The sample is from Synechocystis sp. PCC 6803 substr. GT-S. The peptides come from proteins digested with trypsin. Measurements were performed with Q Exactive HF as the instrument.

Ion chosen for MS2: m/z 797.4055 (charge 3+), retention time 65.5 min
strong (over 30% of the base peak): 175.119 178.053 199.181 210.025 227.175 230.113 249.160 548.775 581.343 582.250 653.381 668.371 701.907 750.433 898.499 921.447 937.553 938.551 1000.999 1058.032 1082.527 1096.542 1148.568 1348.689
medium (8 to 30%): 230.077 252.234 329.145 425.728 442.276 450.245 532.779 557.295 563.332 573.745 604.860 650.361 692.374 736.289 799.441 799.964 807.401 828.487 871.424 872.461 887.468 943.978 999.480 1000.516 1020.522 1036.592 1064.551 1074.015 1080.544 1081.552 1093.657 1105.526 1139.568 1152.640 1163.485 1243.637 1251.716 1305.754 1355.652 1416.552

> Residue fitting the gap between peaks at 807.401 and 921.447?
Observed difference: 114.046. Matching residue: asparagine (N). Residue mass: 114.043.

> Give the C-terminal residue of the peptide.
It is arginine (R).

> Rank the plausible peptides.
ILYDGTEHLSIGAVNDEIFQR, probability 0.99

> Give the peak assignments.
175.119 y1 | 199.181 a2 | 227.175 b2 | 329.145 int(VND) | 450.245 y3 | 563.332 y4 | 692.374 y5 | 807.401 y6 | 921.447 y7 | 1000.999 y18^2 | 1020.522 y8 | 1074.015 y19-NH3^2 | 1082.527 y19^2 | 1148.568 y10 | 1243.637 y11-H2O | 1348.689 y12

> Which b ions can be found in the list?
b2.

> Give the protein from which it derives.
Aspartate aminotransferase (aspC, Q55128), residues 209 to 229.

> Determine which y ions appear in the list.
y1, y3, y4, y5, y6, y7, y8, y10, y12, y18 and y19.